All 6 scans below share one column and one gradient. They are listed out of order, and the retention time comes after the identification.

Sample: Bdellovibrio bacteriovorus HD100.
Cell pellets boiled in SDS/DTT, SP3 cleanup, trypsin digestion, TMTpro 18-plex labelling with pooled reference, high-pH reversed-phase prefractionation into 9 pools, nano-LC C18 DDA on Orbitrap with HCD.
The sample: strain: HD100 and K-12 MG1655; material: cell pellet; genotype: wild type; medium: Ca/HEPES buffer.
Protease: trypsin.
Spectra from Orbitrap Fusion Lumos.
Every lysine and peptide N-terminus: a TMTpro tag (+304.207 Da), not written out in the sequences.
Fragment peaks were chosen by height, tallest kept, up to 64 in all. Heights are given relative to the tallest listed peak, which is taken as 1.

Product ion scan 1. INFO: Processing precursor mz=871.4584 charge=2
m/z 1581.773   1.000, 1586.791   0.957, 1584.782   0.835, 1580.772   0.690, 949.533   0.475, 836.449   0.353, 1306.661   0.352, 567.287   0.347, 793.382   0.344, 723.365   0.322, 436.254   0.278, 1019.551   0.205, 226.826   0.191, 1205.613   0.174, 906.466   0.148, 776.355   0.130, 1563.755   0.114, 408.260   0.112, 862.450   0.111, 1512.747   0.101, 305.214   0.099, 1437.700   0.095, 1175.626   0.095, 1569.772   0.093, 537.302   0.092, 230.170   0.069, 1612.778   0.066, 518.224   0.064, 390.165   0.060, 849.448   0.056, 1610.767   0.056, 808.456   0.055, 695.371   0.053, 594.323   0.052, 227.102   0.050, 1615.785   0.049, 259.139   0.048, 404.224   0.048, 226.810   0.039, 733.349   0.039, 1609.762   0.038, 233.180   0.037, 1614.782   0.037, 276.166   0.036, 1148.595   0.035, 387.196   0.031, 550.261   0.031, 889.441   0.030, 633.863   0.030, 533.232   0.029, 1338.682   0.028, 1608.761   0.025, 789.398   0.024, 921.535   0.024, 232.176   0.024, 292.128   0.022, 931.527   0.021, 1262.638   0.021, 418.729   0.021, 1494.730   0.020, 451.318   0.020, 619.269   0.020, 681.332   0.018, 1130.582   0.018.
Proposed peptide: MTGEILPEYQTR (0.99)
Peak identities: 227.102 -> internal PE, 259.139 -> y2-NH3, 276.166 -> y2, 292.128 -> internal YQ, 305.214 -> cleaved tag, 387.196 -> y3-NH3, 390.165 -> internal PEY, 404.224 -> y3, 408.260 -> a1, 436.254 -> b1, 518.224 -> internal PEYQ, 537.302 -> b2, 550.261 -> y4-NH3, 567.287 -> y4, 594.323 -> b3, 619.269 -> internal PEYQT, 695.371 -> a4, 723.365 -> b4, 776.355 -> y6-NH3, 793.382 -> y6, 808.456 -> a5, 836.449 -> b5, 862.450 -> precursor-H2O 2+, 889.441 -> y7-NH3, 906.466 -> y7, 921.535 -> a6, 931.527 -> b6-H2O, 949.533 -> b6, 1019.551 -> y8, 1130.582 -> y9-H2O, 1148.595 -> y9, 1175.626 -> b8, 1205.613 -> y10, 1306.661 -> y11, 1338.682 -> b9
tR = 65.9 min

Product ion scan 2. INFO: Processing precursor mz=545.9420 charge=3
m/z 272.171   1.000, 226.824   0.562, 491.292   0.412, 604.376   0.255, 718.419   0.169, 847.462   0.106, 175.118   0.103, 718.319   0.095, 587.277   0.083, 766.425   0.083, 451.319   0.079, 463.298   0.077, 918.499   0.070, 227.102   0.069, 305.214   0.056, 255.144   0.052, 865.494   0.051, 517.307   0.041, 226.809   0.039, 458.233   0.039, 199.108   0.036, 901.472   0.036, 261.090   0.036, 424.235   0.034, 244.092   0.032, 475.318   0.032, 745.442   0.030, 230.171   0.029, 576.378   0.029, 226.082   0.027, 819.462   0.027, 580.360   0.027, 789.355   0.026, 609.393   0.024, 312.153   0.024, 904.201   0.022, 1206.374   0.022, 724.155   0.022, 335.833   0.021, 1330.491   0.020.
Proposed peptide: WINEAMEADPR (0.99)
Peak identities: 175.118 -> y1, 226.082 -> internal NE-H2O, 244.092 -> internal NE, 255.144 -> y2-NH3, 261.090 -> internal ME, 272.171 -> y2, 305.214 -> cleaved tag, 458.233 -> y4, 463.298 -> a1, 491.292 -> b1, 576.378 -> a2, 587.277 -> y5, 604.376 -> b2, 718.319 -> y6, 718.419 -> b3, 789.355 -> y7, 819.462 -> a4, 847.462 -> b4, 901.472 -> b5-NH3, 918.499 -> b5
tR = 70.6 min

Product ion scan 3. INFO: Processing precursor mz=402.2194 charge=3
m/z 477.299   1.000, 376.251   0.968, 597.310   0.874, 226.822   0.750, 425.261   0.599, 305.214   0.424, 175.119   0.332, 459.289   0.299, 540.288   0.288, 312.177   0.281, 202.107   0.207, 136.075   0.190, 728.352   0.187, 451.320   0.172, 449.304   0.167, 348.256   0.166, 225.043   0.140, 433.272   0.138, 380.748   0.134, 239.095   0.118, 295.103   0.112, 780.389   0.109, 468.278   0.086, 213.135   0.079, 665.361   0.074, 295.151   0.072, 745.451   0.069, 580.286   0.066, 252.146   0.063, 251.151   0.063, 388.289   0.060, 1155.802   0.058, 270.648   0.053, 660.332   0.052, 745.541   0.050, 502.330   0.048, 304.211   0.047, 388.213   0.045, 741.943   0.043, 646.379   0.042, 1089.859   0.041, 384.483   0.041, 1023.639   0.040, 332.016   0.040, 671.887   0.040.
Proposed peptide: ATMGDLHR (0.99)
Peak identities: 175.119 -> y1, 213.135 -> y3 2+, 251.151 -> internal LH, 270.648 -> y4 2+, 295.151 -> y2-NH3, 305.214 -> cleaved tag, 312.177 -> y2, 348.256 -> a1, 376.251 -> b1, 425.261 -> y3, 449.304 -> a2, 459.289 -> b2-H2O, 477.299 -> b2, 540.288 -> y4, 580.286 -> y5-NH3, 597.310 -> y5, 665.361 -> b4, 728.352 -> y6, 780.389 -> b5
tR = 37.3 min

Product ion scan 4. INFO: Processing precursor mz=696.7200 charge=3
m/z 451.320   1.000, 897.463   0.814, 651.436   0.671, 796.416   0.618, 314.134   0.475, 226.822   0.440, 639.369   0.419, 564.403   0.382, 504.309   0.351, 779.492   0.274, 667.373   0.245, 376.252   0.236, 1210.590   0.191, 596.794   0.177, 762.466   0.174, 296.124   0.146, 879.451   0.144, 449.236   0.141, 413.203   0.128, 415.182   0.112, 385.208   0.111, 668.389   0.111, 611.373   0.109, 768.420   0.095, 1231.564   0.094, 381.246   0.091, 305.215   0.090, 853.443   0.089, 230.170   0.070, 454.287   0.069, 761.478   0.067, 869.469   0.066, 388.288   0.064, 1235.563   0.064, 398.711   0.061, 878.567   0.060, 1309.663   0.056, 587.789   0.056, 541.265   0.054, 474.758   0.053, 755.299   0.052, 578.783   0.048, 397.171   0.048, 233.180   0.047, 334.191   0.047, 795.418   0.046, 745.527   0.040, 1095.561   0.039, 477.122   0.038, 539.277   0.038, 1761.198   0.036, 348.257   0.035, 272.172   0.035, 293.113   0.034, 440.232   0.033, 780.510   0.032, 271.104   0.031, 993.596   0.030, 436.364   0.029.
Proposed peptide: AQYETPTDVQSLK (0.99)
Peak identities: 293.113 -> internal YE, 296.124 -> internal PTD-H2O, 305.215 -> cleaved tag, 314.134 -> internal PTD, 348.257 -> a1, 376.252 -> b1, 381.246 -> y4-H2O 2+, 413.203 -> internal PTDV, 415.182 -> internal TPTD, 451.320 -> y1, 504.309 -> b2, 541.265 -> internal PTDVQ, 564.403 -> y2, 651.436 -> y3, 667.373 -> b3, 761.478 -> y4-H2O, 762.466 -> y4-NH3, 768.420 -> a4, 779.492 -> y4, 796.416 -> b4, 869.469 -> a5, 878.567 -> y5, 879.451 -> b5-H2O, 897.463 -> b5, 993.596 -> y6, 1095.561 -> b7, 1210.590 -> b8, 1309.663 -> b9
tR = 60.3 min

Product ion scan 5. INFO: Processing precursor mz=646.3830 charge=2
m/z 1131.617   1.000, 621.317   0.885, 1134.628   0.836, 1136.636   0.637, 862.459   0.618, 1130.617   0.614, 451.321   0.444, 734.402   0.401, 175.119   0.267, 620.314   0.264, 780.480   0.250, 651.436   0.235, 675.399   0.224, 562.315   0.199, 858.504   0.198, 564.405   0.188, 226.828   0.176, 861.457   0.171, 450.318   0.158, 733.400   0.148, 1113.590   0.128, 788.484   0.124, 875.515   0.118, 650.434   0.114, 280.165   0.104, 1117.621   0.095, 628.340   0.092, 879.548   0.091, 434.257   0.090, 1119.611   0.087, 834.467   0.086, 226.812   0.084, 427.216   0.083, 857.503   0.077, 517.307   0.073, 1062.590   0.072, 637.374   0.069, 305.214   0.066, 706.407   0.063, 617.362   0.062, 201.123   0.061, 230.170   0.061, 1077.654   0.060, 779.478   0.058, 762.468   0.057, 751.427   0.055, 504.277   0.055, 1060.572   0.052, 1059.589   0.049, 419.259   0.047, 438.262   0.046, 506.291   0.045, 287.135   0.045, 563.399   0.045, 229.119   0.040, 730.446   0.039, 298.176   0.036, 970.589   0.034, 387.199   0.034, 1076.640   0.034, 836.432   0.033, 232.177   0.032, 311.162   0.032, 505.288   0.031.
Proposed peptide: EQILSLER (0.99)
Peak identities: 175.119 -> y1, 287.135 -> y2-NH3, 305.214 -> cleaved tag, 434.257 -> b1, 504.277 -> y4, 562.315 -> b2, 617.362 -> y5, 637.374 -> precursor-H2O 2+, 675.399 -> b3, 730.446 -> y6, 788.484 -> b4, 857.503 -> b5-H2O, 858.504 -> y7, 875.515 -> b5, 970.589 -> b6-H2O
Probably mixed in: NSDIQPTVESLK, 3+, precursor 647.04. Ions: 451.321 -> y1, 506.291 -> b2, 564.405 -> y2, 621.317 -> b3, 651.436 -> y3, 734.402 -> b4, 780.480 -> y4, 862.459 -> b5, 879.548 -> y5, 1077.654 -> y7
tR = 62.3 min

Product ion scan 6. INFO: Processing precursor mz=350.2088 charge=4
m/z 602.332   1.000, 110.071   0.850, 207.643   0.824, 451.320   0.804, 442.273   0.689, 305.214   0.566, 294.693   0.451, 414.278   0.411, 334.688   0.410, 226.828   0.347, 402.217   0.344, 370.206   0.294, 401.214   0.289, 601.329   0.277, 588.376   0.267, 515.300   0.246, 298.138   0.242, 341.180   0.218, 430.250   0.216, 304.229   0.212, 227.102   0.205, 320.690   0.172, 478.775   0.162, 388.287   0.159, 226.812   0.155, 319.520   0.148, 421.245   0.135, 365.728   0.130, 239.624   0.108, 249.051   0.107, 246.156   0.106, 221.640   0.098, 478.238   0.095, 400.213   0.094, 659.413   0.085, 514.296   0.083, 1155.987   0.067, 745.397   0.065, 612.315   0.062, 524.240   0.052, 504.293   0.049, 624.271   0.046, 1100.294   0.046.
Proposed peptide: HPEAAHK (0.99)
Peak identities: 110.071 -> Imm-H, 221.640 -> b1 2+, 227.102 -> internal PE, 294.693 -> y2 2+, 298.138 -> internal PEA, 305.214 -> cleaved tag, 319.520 -> y6 3+, 334.688 -> b3 2+, 365.728 -> y4 2+, 370.206 -> b4 2+, 414.278 -> a1, 421.245 -> y5-H2O 2+, 430.250 -> y5 2+, 442.273 -> b1, 451.320 -> y1, 478.775 -> y6 2+, 588.376 -> y2, 659.413 -> y3
tR = 25.7 min